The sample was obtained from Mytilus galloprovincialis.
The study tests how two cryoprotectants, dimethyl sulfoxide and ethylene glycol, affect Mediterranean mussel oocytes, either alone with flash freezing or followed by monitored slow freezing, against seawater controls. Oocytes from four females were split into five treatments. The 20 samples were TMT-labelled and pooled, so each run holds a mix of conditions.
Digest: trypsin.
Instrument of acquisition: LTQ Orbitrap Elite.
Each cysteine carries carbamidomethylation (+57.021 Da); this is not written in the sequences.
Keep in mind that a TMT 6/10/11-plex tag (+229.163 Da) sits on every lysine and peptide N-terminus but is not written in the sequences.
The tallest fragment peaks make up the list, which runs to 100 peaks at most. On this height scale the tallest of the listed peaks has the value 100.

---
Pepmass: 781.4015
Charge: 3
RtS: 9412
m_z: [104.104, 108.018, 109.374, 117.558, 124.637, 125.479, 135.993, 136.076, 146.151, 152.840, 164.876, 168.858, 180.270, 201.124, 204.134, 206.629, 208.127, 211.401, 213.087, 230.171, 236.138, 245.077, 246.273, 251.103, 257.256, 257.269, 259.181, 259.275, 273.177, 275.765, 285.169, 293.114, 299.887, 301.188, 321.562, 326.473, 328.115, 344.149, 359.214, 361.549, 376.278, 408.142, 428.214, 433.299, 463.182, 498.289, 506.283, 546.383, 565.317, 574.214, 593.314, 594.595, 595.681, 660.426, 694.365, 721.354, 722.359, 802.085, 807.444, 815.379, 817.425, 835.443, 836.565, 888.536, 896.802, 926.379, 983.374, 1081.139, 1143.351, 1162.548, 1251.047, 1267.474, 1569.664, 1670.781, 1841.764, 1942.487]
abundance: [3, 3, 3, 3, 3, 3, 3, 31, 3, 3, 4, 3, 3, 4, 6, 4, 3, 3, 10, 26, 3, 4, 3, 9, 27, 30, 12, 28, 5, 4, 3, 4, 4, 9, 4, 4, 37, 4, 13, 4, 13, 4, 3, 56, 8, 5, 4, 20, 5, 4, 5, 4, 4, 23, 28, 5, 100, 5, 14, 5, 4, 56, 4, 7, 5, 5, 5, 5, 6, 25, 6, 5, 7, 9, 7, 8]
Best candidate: EFSELPDDYEDLNLGK - 99%
Molecular formula: C99[13C]8H162N20[15N]2O36
Error: +4.1 ppm
Matched intensity: 60%
Bonds covered: 11 of 15
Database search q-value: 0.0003
Source protein: Uncharacterized protein (AM593_05397, A0A3L5TRH9)
Position in protein: 44-59
Organism: Mytilus galloprovincialis
Measured neutral mass: 2341.183 Da
Residues whose order the peaks leave open: P6-D8, Y9-E10, D11-L12
Peak assignments:
136.076 → Y immonium
213.087 → PD internal
230.171 → whole tag
245.077 → ED internal
293.114 → YE internal
328.115 → PDD internal
359.214 → b1
376.278 → y1
408.142 → DYE internal
433.299 → y2
506.283 → b2
546.383 → y3
565.317 → a3
593.314 → b3
660.426 → y4
694.365 → a4
722.359 → b4
807.444 → a5
817.425 → b5-H2O
835.443 → b5
888.536 → y6
1162.548 → b8